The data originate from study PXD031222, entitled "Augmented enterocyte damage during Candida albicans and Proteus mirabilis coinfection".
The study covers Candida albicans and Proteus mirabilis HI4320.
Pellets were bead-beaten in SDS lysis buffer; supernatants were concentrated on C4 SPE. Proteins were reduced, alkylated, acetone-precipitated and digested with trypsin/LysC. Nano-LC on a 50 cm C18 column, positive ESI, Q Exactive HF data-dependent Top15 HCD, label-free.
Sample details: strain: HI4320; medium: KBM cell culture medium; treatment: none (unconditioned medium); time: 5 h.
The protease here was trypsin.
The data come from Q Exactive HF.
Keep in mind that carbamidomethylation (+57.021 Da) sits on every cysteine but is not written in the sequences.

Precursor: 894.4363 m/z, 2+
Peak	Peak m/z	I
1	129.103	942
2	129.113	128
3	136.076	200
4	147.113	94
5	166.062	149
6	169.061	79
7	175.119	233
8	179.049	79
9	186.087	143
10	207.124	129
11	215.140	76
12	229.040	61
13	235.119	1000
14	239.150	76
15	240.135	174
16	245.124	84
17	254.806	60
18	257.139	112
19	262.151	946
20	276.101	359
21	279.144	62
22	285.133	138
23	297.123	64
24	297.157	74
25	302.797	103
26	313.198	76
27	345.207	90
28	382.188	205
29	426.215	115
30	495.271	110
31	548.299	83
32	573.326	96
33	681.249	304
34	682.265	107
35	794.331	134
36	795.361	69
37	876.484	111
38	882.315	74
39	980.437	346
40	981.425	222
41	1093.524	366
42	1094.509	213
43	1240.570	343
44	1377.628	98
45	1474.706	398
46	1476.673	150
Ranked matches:
1) GQKPHFLWIGCSDSR - near certain, 99%
Elemental formula: C79H118N24O22S; Backbone bonds with an ion: 10 of 14; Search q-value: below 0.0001; Organism: Proteus mirabilis; Neutral mass: 1786.858 Da; Stretches of unproven order: G1-Q2, G10-D13
Labelled peaks: 262.15 is y2 | 1474.71 is y12 | 1093.52 is y9 | 980.44 is y8 | 1240.57 is y10 | 681.25 is y6 | 175.12 is y1 | 382.19 is int(PHF) | 186.09 is b2 | 794.33 is y7 | 129.11 is imm(R) | 495.27 is int(PHFL) | 1377.63 is y11 | 245.12 is y2-NH3 | 548.30 is b5 | 169.06 is b2-NH3 | 297.16 is b3-NH3